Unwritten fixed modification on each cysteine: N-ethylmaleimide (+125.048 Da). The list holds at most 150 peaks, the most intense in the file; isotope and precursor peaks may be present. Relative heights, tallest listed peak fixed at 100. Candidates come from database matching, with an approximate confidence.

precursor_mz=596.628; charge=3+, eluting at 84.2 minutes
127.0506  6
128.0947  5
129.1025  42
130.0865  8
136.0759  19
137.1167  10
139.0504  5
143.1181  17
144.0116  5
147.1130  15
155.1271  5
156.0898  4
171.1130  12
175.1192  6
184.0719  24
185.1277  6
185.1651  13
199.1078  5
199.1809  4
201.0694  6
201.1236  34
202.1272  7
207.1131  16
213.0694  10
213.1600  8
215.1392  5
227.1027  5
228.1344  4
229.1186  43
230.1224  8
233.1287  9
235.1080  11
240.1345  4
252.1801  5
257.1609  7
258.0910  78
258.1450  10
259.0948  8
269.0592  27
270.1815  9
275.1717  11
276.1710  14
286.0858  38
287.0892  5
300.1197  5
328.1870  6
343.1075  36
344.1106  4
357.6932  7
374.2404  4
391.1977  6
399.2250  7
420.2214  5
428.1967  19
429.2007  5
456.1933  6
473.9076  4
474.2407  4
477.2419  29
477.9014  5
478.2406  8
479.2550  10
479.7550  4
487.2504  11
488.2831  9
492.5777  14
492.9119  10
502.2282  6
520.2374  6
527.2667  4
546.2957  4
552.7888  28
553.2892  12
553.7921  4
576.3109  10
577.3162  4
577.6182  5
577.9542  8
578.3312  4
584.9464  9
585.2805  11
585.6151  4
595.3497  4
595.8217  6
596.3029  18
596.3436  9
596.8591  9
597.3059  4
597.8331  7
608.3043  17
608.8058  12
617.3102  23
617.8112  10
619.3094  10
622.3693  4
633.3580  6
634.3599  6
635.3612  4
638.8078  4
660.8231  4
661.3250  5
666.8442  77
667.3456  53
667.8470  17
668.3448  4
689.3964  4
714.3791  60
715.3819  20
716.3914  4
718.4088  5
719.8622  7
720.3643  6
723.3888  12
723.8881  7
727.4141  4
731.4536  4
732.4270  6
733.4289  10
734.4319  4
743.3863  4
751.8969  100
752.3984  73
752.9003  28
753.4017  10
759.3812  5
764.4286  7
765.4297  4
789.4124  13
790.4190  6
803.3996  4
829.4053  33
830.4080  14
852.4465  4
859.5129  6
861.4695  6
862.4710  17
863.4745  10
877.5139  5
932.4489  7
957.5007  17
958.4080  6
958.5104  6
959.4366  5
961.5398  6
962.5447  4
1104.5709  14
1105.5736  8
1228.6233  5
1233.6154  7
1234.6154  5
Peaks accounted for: 147.11 y1 +K; 275.17 y2 +Q; 374.24 y3 +V; 488.28 y4 +N; 714.38 y6 +PE; 357.69 y6 2+; 829.41 y7 +D; 957.50 y8 +K; 479.26 y8 2+; 1104.57 y9 +F; 552.79 y9 2+; 1233.62 y10 +E; 617.31 y10 2+; 666.84 y11 2+ +V; 723.39 y12 2+ +I; 751.90 y13 2+ +G; 577.62 y14 3+ +C; 286.09 b2 +GC; 343.11 b3 +G; 456.19 b4 +I; 129.10 y1-H2O; 130.09 y1-NH3; 257.16 y2-H2O; 258.15 y2-NH3; 608.30 y10-H2O 2+; 743.39 y13-NH3 2+; 258.09 a2; 428.20 a4; 143.12 int. GI-CO; 171.11 int. GI; 185.17 int. IV-CO; 199.11 int. PE-CO; 201.12 int. VE-CO; 213.16 int. IV; 227.10 int. PE; 228.13 int. VQ; 229.12 int. VE; 270.18 int. GIV; 276.17 int. FK; 391.20 int. FKD; 399.23 int. GIVE; 520.24 int. EFKD; 202.13 int. VE-CO iso1; 230.12 int. VE iso1; 259.09 a2 iso1; 287.09 b2 iso1; 344.11 b3 iso1; 429.20 a4 iso1; 479.76 y8 2+ iso1; 553.29 y9 2+ iso1; 553.79 y9 2+ iso2; 577.95 y14 3+ iso1; 608.81 y10-H2O 2+ iso1; 617.81 y10 2+ iso1; 667.35 y11 2+ iso1; 667.85 y11 2+ iso2; 668.34 y11 2+ iso3; 715.38 y6 iso1; 716.39 y6 iso2; 723.89 y12 2+ iso1; 752.40 y13 2+ iso1; 752.90 y13 2+ iso2; 753.40 y13 2+ iso3; 830.41 y7 iso1; 958.51 y8 iso1; 1105.57 y9 iso1; 1234.62 y10 iso1
Best hit: GCGIVEFKDPENVQK [high]
Modifications: only the fixed ones
Elemental formula: C78H122N20O26S
Monoisotopic mass: 1786.8560 Da
Intensity explained: 66%
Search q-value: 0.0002
Source protein: FI21236p1 (rump, Q9VHC7)
Precursor neutral mass: 1786.862 Da

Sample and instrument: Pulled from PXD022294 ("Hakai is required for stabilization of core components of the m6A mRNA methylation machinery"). The specimen is from Drosophila melanogaster. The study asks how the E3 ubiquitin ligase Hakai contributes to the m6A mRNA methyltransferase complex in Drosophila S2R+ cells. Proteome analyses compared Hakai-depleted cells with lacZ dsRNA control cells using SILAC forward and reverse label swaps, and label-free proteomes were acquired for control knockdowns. Proteolytic enzyme: trypsin. Note that the data were acquired on Q Exactive Plus with HCD fragmentation.